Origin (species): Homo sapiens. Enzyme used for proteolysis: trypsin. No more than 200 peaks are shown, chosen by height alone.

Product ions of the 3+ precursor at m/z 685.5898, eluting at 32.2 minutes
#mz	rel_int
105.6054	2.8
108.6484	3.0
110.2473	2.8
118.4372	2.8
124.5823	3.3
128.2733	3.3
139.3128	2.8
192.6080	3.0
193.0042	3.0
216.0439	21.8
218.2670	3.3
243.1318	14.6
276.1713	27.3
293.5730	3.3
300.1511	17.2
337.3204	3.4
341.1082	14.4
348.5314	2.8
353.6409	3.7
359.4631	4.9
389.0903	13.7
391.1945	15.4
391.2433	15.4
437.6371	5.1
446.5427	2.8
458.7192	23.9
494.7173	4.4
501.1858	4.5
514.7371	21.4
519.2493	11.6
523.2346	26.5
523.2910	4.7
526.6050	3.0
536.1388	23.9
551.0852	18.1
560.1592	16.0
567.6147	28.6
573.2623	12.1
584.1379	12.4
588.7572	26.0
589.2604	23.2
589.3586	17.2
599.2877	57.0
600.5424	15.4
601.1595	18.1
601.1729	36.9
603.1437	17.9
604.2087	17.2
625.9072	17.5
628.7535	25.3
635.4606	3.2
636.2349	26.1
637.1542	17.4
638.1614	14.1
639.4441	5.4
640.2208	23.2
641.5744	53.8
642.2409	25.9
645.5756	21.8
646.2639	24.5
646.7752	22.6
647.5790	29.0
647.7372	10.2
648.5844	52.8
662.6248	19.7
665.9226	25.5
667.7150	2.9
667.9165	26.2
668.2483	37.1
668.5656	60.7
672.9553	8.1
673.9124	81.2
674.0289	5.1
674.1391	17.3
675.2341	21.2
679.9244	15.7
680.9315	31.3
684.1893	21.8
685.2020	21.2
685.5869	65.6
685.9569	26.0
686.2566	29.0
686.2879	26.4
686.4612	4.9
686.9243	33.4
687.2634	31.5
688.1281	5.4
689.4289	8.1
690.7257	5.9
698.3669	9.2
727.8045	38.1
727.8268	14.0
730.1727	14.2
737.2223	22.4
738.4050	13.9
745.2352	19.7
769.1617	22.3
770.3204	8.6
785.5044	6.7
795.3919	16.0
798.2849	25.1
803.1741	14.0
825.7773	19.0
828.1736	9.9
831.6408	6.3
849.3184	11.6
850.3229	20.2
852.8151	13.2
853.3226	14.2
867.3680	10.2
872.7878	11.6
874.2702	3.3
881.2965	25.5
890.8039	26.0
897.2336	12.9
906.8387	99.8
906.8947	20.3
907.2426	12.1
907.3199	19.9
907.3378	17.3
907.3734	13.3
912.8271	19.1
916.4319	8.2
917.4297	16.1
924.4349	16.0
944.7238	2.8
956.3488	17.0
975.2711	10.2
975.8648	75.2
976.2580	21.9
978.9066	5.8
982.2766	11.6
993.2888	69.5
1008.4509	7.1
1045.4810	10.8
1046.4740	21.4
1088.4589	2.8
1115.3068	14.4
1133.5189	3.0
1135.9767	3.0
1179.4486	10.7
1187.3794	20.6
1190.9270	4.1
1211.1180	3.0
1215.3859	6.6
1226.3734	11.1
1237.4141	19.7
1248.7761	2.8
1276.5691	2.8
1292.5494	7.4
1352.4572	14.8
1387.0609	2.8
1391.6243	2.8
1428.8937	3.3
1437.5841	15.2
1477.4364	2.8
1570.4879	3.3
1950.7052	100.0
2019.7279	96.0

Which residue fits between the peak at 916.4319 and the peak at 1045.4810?
It works out to 129.0491, which fits glutamate (E) (residue mass 129.0426).

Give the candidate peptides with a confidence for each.
1. NQDY(ph)YDMESMVHADTR 99%

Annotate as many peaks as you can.
Imm-Y(ph) = 216.0439, y2 = 276.1713, y5^2 = 300.1511, b3-NH3 = 341.1082, y3 = 391.1945, y8^2 = 458.7192, y9-NH3^2 = 514.7371, y9^2 = 523.2346, b4-NH3 = 584.1379, y10^2 = 588.7572, y10^2 isotope = 589.2604, y5 = 599.2877, b4 = 601.1595, int(DY(ph)YD) = 637.1542, int(DY(ph)YD) isotope = 638.1614, y11^2 = 646.2639, y15^3 = 647.5790, prec-NH3^3 = 679.9244, y6 = 698.3669, y12^2 = 727.8045, y13^2 = 849.3184, b14-H2O^2 = 881.2965, y14^2 = 906.8387, y8 = 916.4319, b7-NH3 = 993.2888, y9 = 1045.4810, b9 = 1226.3734, y12-NH3 = 1437.5841